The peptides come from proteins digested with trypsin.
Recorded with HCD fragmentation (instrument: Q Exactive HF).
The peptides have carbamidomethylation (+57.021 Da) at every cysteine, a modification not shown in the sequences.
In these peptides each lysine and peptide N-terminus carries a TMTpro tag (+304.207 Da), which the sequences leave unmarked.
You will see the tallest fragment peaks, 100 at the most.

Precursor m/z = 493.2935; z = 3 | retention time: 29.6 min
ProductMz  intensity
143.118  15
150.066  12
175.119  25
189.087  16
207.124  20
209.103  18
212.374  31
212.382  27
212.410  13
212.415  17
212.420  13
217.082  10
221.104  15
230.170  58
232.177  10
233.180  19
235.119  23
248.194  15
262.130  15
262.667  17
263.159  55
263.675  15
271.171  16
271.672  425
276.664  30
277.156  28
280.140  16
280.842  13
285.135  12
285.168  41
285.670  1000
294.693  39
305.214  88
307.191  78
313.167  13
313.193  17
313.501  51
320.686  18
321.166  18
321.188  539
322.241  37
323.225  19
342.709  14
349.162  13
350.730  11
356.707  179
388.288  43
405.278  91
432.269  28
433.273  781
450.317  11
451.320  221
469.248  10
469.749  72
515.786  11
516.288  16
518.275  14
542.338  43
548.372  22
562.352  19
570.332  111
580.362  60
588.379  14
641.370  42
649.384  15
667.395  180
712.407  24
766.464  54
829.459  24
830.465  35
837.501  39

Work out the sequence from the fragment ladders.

Precursor m/z = 493.2935, charge = 3+, neutral mass = 1476.859 Da.

y series, read from the C-terminus, beginning at water plus a proton (19.018):
y1 451.320: +432.302 = K(+304.21)
y2 580.362: +129.042 = E
y3 667.395: +87.033 = S
y4 766.464: +99.069 = V
y5 837.501: +71.037 = A
From the last y ion to the whole peptide (MH+): 640.36 = residues not identified by this step

Stepping through the b ions from the N-terminus, beginning from a proton (1.007):
b1 433.273: +432.266 = Q with the terminal +304.21
b2 570.332: +137.059 = H
b3 641.370: +71.038 = A
b4 712.407: +71.037 = A

QHAAVSEK, calculated mass 1476.855 Da, is the peptide that was matched.

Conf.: 99%
Labelled peaks: 451.320 = y1; 580.362 = y2; 667.395 = y3; 766.464 = y4; 837.501 = y5; 433.273 = b1; 570.332 = b2; 285.670 = b2 2+; 641.370 = b3; 321.188 = b3 2+; 712.407 = b4; 356.707 = b4 2+; 562.352 = y2-H2O; 649.384 = y3-H2O; 276.664 = b2-H2O 2+; 277.156 = b2-NH3 2+; 405.278 = a1; 542.338 = a2; 189.087 = internal SE-CO; 209.103 = internal HA; 217.082 = internal SE; 280.140 = internal HAA; 305.214 = tag ion